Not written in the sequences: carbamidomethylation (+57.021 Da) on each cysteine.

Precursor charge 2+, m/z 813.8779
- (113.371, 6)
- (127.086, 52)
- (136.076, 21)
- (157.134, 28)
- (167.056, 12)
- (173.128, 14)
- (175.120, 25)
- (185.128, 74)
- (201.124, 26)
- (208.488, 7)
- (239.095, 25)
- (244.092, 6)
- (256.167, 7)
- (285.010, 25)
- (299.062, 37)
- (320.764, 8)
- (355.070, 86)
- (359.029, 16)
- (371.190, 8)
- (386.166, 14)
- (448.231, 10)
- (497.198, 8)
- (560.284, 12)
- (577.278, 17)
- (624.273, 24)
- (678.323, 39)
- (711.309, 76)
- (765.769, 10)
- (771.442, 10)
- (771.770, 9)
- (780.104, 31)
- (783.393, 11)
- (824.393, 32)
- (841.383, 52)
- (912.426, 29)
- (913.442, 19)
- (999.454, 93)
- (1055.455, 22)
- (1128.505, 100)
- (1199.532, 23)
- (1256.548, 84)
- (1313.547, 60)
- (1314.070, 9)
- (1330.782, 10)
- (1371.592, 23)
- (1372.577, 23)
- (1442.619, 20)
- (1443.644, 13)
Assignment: LAADGAESAYTECLR
Certainty: near certain
Precursor error: +3.5 ppm | Protein: 2-aminobenzoylacetyl-CoA thioesterase (pqsE, P20581) | Location: 229-243 | Observed mass: 1625.741 Da | Order not shown by the fragments: L1-A2, C13-L14
Fragment ions:
- y_9+, 1128.505
- y_8+, 999.454
- y_11+, 1256.548
- b_2+, 185.128
- y_6+, 841.383
- y_5+, 678.323
- y_7+, 912.426
- a_2+, 157.134
- y_1+, 175.120
- y_12+, 1371.592
- y_10+, 1199.532
- imm(Y), 136.076
- y_13+, 1442.619
- y_4+, 577.278
- y_3+, 448.231
- b_4+, 371.190
- b_3+, 256.167
- internal ADG, 244.092

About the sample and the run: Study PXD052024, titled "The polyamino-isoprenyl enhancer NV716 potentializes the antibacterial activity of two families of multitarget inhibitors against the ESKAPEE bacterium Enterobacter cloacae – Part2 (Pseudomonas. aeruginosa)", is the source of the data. The sample derives from Pseudomonas aeruginosa BWHPSA046. Sample details: strain: PAO1; material: total cell lysate; extract: streptavidin enrichment of desthiobiotin-clicked proteins. Digestion protease: trypsin. MS used: Q Exactive Plus. These are deconvoluted peaks, so an ion of higher charge, the precursor included, can appear at its 1+ m/z.